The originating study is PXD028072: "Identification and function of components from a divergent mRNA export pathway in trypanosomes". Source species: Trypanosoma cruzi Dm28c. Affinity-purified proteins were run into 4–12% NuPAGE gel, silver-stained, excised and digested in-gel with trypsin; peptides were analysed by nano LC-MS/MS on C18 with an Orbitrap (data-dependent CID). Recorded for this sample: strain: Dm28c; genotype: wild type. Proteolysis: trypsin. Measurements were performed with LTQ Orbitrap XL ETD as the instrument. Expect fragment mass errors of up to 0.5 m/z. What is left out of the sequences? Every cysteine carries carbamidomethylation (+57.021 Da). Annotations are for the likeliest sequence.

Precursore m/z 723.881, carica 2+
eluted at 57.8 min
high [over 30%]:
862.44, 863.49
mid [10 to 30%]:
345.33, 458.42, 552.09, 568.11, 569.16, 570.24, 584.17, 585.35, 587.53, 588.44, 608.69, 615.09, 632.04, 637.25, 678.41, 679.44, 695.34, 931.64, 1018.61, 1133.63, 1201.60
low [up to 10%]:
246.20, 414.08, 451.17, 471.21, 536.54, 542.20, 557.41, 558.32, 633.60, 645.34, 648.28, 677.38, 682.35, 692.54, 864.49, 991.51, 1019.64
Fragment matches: 862.44 is y7 | 863.49 is y7 M+1 | 587.53 is y5 | 458.42 is y4 | 1018.61 is y9 | 1201.60 is b11 | 345.33 is y3 | 632.04 is y11++ | 1133.63 is y10 | 246.20 is y2 | 1019.64 is y9 M+1
Top candidate: LAEDGVFQELVAR [99%]
PTMs: none
Formula: C64H103N17O21
Calculated mass: 1445.7514 Da
Intensity explained: 45%
From protein: DUF7623 domain-containing protein (TCDM_08842, V5BG02)
Position in protein: 558-570
Species: Trypanosoma cruzi
Neutral mass: 1445.747 Da
Residues the ladder does not order: L1-A2, G5-V6, F7-Q8, A12-R13